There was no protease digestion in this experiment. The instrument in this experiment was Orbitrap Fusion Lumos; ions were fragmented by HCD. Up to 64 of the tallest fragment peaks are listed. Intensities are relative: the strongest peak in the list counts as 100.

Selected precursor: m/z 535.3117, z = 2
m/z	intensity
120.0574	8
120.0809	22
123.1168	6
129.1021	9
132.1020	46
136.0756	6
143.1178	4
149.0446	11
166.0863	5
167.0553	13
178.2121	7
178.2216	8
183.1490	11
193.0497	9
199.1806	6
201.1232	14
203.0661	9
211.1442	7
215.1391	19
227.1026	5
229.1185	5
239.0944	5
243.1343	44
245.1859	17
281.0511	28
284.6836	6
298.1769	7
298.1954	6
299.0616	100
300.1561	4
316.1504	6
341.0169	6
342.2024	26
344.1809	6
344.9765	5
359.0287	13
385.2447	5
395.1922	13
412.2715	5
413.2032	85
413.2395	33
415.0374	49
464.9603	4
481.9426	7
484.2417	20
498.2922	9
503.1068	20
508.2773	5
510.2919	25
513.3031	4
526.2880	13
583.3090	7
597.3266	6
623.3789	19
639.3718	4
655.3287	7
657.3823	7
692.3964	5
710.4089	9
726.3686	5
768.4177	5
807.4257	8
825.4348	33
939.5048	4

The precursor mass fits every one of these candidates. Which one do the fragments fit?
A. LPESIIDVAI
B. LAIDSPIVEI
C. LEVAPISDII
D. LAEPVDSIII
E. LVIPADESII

LEVAPISDII, candidate C.

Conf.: high
Explained peaks:
132.1020 y1
215.1391 a2
243.1343 b2
245.1859 y2
298.1769 int PIS
300.1561 int EVA
316.1504 int ISD
342.2024 b3
385.2447 a4
413.2032 int PISD
413.2395 b4
510.2919 b5
526.2880 int PISDI
623.3789 b6
639.3718 y6-H2O
657.3823 y6
692.3964 b7-H2O
710.4089 b7
807.4257 b8-H2O
825.4348 b8